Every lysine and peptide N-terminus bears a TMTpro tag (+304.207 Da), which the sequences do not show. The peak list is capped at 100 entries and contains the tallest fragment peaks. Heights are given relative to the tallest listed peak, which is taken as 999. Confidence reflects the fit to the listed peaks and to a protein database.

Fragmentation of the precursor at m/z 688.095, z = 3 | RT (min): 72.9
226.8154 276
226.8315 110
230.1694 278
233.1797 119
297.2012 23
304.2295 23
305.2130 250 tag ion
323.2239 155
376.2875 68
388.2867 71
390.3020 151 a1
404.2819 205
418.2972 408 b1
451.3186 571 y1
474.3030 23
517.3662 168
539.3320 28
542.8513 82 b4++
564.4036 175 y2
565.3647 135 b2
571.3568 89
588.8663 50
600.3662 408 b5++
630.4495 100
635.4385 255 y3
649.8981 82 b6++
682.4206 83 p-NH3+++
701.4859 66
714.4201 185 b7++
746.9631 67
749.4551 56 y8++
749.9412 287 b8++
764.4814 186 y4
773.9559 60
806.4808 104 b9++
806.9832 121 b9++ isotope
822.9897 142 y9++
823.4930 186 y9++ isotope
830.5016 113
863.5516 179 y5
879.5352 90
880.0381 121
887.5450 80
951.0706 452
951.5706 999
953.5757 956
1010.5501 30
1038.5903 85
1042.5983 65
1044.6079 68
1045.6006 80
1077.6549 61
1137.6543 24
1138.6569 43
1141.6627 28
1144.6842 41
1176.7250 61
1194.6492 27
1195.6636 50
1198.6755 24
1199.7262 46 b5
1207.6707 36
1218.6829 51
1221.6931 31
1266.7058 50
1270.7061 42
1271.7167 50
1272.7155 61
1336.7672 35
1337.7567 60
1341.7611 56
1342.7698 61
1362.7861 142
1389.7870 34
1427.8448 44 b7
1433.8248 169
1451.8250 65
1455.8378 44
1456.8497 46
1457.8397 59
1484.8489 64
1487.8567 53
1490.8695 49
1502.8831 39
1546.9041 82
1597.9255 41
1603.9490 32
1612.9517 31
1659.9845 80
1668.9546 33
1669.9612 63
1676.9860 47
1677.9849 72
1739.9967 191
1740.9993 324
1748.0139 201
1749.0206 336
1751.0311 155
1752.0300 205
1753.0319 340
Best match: IFSKDVEAIK
Conf.: very strong, 99%
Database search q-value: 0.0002 | Taxon: Bdellovibrio bacteriovorus | Measured neutral mass: 2061.263 Da | Stretches of unproven order: S3-K4

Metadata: Organism: Bdellovibrio bacteriovorus HD100. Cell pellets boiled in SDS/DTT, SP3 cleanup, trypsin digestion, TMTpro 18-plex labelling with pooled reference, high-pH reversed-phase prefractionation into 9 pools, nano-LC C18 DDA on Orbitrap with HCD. Conditions of this sample: strain: HD100 and K-12 MG1655; material: cell pellet; genotype: wild type; medium: Ca/HEPES buffer. The protease used was trypsin. Data were collected on Orbitrap Fusion Lumos.